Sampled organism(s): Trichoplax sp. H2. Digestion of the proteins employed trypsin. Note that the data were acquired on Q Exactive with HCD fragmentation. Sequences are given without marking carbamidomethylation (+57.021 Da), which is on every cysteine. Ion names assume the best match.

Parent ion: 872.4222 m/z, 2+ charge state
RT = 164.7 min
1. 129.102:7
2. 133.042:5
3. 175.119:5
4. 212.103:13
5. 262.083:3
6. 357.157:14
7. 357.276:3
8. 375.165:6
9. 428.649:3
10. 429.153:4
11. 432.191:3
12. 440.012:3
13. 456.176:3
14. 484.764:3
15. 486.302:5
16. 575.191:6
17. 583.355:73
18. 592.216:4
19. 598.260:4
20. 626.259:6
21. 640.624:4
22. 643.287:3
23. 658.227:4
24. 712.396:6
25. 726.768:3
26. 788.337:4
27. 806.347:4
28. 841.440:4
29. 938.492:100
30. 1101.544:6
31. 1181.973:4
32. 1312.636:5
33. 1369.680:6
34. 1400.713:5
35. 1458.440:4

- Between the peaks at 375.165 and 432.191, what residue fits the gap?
  The spacing of 57.026 matches glycine (G), whose residue mass is 57.021.

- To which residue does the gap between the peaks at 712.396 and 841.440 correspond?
  The spacing comes out at 129.044. That corresponds to glutamate (E), residue mass 129.043.

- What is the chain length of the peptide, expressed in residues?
  It has 15 residues.

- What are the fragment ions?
  938.49 = y8+, 583.36 = y5+, 357.16 = b3-H2O+, 212.10 = internal-PN, 626.26 = b6-NH3+, 712.40 = y6+, 1369.68 = y12+, 1101.54 = y9+, 375.17 = b3+, 1312.64 = y11+, 133.04 = imm(C(cam)), 175.12 = y1+, 486.30 = y4+, 429.15 = internal-CGPN, 788.34 = b7-H2O+, 806.35 = b7+, 841.44 = y7+, 643.29 = b6+, 262.08 = internal-TC, 432.19 = b4+

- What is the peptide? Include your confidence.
  1. LTCGPNYPEEPPTIR: 99%

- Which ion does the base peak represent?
  What appears at m/z 938.492 is y8+, namely the last 8 residues (PEEPPTIR), charge 1+.

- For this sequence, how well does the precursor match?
  Calculated m/z: 872.4222; error: 0.0 ppm.